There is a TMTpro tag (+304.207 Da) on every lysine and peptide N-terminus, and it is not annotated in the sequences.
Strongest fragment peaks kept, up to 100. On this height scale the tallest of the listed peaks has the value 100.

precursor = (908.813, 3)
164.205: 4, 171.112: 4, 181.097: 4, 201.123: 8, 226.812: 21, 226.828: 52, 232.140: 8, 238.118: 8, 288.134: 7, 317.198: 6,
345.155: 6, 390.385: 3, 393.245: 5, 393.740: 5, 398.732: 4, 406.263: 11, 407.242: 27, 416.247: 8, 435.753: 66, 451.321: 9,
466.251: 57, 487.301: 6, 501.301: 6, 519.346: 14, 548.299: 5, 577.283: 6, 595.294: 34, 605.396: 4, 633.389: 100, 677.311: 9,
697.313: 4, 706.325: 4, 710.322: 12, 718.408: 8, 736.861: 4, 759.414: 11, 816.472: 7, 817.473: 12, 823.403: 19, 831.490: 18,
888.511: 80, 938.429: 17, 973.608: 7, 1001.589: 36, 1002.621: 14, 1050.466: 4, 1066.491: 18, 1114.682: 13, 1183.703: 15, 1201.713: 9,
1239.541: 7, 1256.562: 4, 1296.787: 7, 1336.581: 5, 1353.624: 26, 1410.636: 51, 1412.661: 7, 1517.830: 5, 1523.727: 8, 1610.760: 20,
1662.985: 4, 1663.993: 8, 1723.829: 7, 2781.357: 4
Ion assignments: 232.140 -> y2 +GR | 466.251 -> y4 +PH | 595.294 -> y5 +E | 710.322 -> y6 +D | 823.403 -> y7 +L | 938.429 -> y8 +D | 1066.491 -> y9 +Q | 1256.562 -> y10 +W(kyn) | 1353.624 -> y11 +P | 677.311 -> y11++ | 1410.636 -> y12 +G | 1523.727 -> y13 +I | 1610.760 -> y14 +S | 1723.829 -> y15 +I | 406.263 -> b1 +T | 519.346 -> b2 +I | 633.389 -> b3 +N | 831.490 -> b5 +PT | 888.511 -> b6 +G | 1001.589 -> b7 +I | 1114.682 -> b8 +I | 1201.713 -> b9 +S | 577.283 -> y5-H2O | 1239.541 -> y10-NH3 | 1336.581 -> y11-NH3 | 697.313 -> y12-NH3++ | 1183.703 -> b9-H2O | 1296.787 -> b10-H2O | 605.396 -> a3 | 171.112 -> int GI | 201.123 -> int IS | 288.134 -> int PW(kyn) | 345.155 -> int GPW(kyn)
Suggested sequence: TINPTGIISIGPW(kyn)QDLDEPHGR
Chance of being right: 90%
Mods: oxidation to kynurenine on W13; Molecular formula: C114[13C]7H191N31[15N]2O38; Matched intensity: 66%; Backbone bonds with an ion: 18 of 21; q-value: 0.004; Observed mass: 2723.417 Da; Order not fixed by the main ion series: P4-T5, P19-H20, G21-R22

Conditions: Proteins were subjected to digestion with trypsin. The experiment used Orbitrap Fusion Lumos as its mass spectrometer.